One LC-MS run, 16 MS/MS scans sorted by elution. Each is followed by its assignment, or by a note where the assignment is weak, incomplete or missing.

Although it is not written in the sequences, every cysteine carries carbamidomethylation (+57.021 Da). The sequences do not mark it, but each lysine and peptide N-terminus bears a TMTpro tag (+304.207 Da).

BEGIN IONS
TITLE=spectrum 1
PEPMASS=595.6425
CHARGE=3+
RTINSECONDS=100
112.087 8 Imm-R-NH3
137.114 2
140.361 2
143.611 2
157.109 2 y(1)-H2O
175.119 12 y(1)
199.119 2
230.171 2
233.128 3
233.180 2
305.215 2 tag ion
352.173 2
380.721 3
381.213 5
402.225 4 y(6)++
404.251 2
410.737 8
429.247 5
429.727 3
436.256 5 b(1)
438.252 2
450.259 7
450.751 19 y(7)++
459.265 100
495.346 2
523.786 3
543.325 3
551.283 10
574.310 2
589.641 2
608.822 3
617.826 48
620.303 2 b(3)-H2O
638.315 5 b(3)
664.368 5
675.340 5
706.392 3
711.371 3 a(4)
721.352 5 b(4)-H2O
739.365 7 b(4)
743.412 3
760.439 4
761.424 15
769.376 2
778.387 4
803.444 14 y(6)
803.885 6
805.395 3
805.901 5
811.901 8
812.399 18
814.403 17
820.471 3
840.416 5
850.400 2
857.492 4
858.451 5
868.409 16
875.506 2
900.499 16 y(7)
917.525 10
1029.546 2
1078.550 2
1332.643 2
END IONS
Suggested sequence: MSDTGSPGMQRRR as its M+2 isotope 0.95
Modified residues: only the fixed ones; Molecular formula: C64[13C]7H124N24[15N]2O23S2; Share of listed intensity explained: 22%; Bonds covered: 6 of 12; From protein: Kinesin-like protein KIF1B (KIF1B, O60333); Location: 1449-1461

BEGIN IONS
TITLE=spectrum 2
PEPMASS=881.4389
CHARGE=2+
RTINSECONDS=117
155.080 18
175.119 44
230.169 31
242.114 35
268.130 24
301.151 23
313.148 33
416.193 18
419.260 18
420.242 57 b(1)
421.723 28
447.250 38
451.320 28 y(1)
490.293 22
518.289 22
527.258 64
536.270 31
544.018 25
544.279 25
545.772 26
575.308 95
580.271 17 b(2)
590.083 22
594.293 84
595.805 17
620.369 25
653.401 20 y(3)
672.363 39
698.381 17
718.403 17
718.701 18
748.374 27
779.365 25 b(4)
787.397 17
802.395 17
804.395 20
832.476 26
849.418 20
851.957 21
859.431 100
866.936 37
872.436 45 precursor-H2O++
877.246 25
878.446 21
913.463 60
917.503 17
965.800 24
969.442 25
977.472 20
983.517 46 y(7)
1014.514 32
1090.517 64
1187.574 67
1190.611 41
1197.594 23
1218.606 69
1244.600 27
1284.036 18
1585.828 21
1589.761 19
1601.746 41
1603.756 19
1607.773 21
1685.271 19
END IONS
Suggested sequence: N(+0.98)CAQGEGSMAK 0.55

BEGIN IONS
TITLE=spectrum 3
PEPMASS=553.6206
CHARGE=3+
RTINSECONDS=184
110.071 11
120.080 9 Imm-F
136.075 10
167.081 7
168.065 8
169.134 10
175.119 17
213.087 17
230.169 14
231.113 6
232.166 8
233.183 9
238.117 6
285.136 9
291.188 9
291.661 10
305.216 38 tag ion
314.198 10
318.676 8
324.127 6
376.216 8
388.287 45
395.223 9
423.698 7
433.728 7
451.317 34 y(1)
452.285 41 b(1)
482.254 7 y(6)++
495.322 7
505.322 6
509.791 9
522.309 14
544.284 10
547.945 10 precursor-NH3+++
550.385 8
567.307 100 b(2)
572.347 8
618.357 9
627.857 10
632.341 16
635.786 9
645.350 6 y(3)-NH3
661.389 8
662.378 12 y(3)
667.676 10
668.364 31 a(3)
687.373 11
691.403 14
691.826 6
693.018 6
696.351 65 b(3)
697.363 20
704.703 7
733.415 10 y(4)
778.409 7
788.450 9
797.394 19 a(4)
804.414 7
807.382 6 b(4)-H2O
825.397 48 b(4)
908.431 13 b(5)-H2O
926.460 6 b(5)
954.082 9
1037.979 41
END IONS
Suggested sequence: FDEETAN(-17.03)NK 0.35; else FDEETANN(-17.03)K 0.35
Too few site-determining ions to place the modification firmly.

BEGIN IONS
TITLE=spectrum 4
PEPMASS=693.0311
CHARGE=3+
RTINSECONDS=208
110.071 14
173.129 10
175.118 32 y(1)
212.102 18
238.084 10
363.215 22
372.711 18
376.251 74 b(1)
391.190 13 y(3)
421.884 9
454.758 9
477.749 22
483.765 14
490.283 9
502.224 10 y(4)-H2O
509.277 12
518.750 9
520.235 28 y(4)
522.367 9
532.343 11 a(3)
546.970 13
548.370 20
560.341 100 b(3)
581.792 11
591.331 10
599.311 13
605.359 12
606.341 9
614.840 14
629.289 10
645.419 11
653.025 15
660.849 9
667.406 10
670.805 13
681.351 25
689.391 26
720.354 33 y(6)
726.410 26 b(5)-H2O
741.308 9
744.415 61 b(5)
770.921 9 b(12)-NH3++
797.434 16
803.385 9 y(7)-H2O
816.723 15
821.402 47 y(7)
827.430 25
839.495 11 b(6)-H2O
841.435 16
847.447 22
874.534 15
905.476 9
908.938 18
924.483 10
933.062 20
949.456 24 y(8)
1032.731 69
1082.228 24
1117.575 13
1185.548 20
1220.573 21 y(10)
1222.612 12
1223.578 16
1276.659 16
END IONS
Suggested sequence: APSPSIN(+0.98)RQTSIETDR 0.80; else APSPSINRQ(+0.98)TSIETDR 0.05
From protein: Rab5 GDP/GTP exchange factor (RABGEF1, Q9UJ41); Location: 122-137

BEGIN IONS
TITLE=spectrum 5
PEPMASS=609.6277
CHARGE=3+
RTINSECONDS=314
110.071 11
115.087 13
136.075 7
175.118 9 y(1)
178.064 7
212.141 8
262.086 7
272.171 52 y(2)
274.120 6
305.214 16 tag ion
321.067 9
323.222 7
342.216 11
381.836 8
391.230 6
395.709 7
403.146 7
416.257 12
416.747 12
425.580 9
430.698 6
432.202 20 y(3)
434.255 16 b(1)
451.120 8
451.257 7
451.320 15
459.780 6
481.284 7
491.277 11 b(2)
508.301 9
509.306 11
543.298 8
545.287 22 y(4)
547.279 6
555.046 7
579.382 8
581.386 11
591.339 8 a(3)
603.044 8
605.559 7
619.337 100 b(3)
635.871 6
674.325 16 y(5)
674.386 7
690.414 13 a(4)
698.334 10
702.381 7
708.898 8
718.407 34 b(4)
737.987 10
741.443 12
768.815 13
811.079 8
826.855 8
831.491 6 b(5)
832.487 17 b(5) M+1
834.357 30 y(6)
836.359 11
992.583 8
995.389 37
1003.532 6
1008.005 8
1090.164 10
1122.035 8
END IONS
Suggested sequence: EGQVLCCELCPR as its M+2 isotope 0.99
Modified residues: only the fixed ones; Molecular formula: C68[13C]7H126N20[15N]2O24S3; Share of listed intensity explained: 45%; Bonds covered: 11 of 11; From protein: MYND-type zinc finger-containing chromatin reader ZMYND8 (ZMYND8, Q9ULU4); Location: 97-108

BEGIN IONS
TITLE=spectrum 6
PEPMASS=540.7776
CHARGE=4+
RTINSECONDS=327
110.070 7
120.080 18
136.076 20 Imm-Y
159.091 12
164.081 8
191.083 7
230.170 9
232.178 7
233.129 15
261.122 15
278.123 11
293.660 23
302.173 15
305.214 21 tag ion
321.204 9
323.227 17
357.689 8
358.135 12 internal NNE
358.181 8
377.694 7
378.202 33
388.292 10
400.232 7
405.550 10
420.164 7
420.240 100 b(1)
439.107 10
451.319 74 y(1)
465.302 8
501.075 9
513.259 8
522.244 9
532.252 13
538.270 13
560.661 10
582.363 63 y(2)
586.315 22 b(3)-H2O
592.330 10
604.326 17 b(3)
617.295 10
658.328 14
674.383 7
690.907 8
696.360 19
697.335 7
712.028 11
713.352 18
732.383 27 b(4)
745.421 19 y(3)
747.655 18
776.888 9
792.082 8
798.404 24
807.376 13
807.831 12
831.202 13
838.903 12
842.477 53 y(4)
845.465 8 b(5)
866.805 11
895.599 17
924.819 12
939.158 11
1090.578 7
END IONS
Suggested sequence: DPSQIDNNEPYMK as its M+1 isotope 0.99
Modified residues: only the fixed ones; Molecular formula: C81[13C]14H149N19[15N]4O31S; Share of listed intensity explained: 42%; Bonds covered: 8 of 12; From protein: Eukaryotic translation initiation factor 3 subunit I (EIF3I, Q13347); Location: 129-141

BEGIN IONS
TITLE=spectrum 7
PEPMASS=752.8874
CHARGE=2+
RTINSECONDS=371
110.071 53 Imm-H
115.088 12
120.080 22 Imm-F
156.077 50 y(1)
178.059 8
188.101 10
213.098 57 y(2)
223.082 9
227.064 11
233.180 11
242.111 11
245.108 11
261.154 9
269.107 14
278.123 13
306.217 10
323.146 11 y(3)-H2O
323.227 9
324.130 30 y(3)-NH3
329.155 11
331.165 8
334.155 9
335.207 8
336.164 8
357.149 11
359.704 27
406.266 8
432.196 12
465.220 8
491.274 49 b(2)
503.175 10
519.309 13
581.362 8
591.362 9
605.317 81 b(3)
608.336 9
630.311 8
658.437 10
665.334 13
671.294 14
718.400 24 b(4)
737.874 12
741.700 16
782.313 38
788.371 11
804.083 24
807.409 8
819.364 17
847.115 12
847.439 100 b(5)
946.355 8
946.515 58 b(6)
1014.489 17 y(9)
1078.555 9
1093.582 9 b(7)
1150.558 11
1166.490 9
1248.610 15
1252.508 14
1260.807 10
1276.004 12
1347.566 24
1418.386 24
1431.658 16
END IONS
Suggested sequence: ADNIEVFAQGH 0.99
Modified residues: only the fixed ones; Molecular formula: C60[13C]7H102N16[15N]2O21; Share of listed intensity explained: 47%; Bonds covered: 8 of 10; From protein: Tripeptidyl-peptidase 2 (TPP2, P29144); Location: 489-499; Peptide ends: one end was not made by the enzyme

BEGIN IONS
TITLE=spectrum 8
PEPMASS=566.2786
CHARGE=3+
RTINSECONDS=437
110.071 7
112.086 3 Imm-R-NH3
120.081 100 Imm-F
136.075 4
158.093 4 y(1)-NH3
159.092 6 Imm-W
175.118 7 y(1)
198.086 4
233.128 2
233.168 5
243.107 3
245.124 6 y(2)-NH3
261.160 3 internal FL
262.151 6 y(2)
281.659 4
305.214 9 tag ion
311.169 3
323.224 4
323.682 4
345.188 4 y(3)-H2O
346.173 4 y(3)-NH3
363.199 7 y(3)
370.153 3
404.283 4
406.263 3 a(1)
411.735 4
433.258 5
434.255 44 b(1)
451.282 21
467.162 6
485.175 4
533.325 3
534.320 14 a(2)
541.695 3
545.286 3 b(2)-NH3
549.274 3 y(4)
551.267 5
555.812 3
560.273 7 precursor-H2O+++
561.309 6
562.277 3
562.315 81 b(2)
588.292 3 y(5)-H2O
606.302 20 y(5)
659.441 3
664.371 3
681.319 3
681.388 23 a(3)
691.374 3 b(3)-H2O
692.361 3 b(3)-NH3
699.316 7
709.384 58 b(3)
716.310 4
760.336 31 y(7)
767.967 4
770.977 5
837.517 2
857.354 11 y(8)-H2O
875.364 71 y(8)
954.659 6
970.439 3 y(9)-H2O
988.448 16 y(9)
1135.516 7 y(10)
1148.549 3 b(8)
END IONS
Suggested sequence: EQFLDGD(-18.01)GWTSR 0.85
Modified residues: dehydration on D7; Molecular formula: C69[13C]7H110N18[15N]2O24; Share of listed intensity explained: 79%; Bonds covered: 10 of 11; From protein: Calreticulin (CALR, P27797); Location: 25-36

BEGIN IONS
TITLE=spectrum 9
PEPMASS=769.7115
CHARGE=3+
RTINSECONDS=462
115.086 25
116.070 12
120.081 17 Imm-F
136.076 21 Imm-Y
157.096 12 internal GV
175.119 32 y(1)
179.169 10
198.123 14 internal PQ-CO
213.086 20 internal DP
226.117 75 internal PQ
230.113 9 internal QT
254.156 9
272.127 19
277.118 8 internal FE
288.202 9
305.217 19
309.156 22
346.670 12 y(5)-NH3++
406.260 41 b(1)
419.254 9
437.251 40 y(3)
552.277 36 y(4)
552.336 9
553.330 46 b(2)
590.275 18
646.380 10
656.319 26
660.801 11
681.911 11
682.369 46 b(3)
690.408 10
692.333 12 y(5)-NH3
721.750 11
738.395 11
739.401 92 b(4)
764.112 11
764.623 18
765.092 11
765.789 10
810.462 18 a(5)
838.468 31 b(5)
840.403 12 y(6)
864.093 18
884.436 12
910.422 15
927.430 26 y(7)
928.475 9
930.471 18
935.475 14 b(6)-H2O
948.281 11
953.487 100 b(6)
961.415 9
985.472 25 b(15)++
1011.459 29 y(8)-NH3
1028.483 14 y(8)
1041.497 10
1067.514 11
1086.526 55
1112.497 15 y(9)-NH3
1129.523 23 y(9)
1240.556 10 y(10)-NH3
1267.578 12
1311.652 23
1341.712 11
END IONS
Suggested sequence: TFEGVDPQTTSMR(+0.98)DVYR 0.90
Modified residues: citrullination on R13; Molecular formula: C93[13C]7H156N24[15N]2O34S; Share of listed intensity explained: 62%; Bonds covered: 14 of 16; From protein: Rab GDP dissociation inhibitor alpha (GDI1, P31150); Location: 157-173

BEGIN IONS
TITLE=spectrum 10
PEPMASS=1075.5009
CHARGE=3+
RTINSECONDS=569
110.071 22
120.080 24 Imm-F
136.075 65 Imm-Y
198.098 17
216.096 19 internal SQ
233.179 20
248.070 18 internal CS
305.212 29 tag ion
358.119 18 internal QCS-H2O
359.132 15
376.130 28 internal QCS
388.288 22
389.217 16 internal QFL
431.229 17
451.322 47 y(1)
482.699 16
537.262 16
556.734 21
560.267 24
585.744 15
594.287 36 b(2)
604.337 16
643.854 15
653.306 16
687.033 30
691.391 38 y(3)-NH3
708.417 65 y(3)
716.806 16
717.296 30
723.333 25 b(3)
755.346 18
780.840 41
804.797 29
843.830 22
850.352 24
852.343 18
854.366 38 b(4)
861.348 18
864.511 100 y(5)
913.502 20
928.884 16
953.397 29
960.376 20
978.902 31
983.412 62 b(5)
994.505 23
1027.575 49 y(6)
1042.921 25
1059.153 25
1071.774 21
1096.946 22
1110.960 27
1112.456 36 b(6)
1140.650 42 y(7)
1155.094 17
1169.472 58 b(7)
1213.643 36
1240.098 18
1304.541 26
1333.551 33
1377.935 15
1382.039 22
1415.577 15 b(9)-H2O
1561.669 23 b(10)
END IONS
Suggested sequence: CEEMEEGYTQCSQFLYGVQEK as its M+1 isotope 0.99
Modified residues: only the fixed ones; Molecular formula: C126[13C]14H213N29[15N]4O47S3; Share of listed intensity explained: 48%; Bonds covered: 12 of 20; From protein: Apoptosis-stimulating of p53 protein 2 (TP53BP2, Q13625); Location: 1033-1053

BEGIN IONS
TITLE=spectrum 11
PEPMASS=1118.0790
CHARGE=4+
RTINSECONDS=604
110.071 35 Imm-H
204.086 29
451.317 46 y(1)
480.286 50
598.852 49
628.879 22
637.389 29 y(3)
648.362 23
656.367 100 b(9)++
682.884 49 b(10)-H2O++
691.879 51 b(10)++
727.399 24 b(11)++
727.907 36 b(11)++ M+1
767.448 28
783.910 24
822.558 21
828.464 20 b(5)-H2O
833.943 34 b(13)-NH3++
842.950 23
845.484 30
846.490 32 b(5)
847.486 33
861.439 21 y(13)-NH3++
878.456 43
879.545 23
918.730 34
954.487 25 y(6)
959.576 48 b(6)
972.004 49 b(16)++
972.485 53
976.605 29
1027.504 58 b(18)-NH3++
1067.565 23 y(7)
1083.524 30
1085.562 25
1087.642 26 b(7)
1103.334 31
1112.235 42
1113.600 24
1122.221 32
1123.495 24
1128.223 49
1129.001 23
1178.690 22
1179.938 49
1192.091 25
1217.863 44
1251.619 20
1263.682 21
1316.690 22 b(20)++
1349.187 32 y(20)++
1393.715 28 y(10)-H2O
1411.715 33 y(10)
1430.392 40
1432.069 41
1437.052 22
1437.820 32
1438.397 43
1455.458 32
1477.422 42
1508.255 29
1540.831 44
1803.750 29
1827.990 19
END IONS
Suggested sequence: GEEILIQHSAAETSGDAGEKPDVLSQELGMEGEK as its M+2 isotope 0.90
Modified residues: only the fixed ones; Molecular formula: C172[13C]21H315N43[15N]6O68S; Share of listed intensity explained: 38%; Bonds covered: 14 of 33; From protein: Nesprin-1 (SYNE1, Q8NF91); Location: 6255-6288

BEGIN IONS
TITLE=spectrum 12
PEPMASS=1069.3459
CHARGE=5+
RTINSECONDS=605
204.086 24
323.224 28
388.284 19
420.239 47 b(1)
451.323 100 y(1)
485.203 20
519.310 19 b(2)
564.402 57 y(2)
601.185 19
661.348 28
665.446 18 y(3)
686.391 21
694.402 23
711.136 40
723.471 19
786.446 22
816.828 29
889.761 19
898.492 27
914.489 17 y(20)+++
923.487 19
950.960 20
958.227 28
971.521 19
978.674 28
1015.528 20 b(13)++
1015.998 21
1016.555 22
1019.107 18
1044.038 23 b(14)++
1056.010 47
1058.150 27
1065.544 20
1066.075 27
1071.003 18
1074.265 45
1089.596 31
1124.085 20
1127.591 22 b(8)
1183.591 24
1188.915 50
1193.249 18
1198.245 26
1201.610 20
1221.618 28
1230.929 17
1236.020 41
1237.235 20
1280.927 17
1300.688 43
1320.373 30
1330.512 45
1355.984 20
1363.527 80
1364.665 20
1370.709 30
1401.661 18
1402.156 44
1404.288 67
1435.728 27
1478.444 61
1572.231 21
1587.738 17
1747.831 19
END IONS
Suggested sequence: DVPLGPEDPKEEDGSFDYSDEDNKPLQGSQTSLDGTIK as its M+3 isotope 0.55

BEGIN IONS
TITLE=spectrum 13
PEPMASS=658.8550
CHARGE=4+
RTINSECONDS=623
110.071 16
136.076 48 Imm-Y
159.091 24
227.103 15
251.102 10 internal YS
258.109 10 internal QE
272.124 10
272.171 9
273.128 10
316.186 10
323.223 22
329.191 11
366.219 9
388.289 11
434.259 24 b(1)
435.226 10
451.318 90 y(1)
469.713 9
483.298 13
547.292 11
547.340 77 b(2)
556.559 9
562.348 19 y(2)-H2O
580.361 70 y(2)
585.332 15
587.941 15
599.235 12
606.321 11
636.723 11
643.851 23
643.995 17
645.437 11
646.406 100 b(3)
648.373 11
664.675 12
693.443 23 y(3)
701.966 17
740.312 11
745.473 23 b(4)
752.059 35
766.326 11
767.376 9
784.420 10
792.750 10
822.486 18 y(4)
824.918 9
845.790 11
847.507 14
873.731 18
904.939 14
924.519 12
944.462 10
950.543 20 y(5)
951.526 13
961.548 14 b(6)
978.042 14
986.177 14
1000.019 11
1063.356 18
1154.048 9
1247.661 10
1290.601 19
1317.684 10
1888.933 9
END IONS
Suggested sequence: EIVVTDYSDQNLQELEK as its M+1 isotope 0.99
Modified residues: only the fixed ones; Molecular formula: C103[13C]14H189N23[15N]4O40; Share of listed intensity explained: 45%; Bonds covered: 10 of 16; From protein: Nicotinamide N-methyltransferase (NNMT, P40261); Location: 80-96

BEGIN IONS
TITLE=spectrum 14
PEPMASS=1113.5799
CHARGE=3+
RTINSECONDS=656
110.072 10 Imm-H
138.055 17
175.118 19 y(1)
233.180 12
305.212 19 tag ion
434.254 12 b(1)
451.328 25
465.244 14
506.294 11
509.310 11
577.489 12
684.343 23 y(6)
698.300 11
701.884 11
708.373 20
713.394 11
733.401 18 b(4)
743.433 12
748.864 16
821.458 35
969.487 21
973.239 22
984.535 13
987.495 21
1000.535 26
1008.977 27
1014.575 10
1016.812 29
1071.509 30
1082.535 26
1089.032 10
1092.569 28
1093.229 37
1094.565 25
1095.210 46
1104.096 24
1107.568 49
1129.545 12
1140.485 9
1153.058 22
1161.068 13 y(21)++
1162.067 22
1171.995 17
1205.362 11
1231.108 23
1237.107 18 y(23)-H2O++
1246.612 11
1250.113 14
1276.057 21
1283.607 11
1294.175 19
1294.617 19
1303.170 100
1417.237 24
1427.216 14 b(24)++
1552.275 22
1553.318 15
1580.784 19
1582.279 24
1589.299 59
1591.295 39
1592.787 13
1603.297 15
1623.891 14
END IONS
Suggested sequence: EALDLGITGPEGIEISRPEELEAEATHR as its M+2 isotope 0.60

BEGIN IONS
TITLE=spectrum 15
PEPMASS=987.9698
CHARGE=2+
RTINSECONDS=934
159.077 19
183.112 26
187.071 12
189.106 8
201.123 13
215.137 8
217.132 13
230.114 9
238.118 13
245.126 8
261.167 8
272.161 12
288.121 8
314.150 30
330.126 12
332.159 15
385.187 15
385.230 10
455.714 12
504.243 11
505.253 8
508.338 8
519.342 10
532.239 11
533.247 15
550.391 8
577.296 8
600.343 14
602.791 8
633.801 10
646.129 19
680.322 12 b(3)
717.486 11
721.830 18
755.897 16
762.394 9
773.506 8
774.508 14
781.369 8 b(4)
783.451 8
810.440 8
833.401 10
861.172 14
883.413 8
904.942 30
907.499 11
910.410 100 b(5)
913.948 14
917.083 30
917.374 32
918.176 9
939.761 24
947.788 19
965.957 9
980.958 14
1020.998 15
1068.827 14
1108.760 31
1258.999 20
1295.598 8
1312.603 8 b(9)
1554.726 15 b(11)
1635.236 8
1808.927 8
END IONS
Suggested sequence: MEDTEPFSAELLSAM 0.70

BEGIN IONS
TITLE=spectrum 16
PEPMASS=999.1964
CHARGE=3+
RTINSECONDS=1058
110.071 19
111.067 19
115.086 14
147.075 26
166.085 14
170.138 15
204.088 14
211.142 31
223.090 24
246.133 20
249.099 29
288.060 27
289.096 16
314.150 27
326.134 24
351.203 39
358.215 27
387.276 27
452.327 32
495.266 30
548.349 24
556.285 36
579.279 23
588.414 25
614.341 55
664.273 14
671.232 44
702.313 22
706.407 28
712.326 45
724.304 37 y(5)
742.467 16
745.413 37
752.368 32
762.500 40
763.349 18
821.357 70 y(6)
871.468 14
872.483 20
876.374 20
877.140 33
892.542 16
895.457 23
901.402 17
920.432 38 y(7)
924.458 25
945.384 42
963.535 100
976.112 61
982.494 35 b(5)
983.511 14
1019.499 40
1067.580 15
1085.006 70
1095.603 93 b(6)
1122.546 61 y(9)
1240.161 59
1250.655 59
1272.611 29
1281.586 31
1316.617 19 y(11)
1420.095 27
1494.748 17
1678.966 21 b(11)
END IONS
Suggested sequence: FELCQLLPLFLPPTTVPPECYR as its M+1 isotope 0.45

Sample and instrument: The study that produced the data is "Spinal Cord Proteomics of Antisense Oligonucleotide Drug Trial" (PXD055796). The sample originates from Homo sapiens. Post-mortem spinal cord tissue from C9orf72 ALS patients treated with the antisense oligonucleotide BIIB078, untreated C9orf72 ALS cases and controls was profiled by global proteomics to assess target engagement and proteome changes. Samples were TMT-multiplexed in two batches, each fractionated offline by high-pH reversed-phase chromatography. Proteins were digested with trypsin. Peptides were fragmented with HCD and the spectra were recorded on Orbitrap Astral.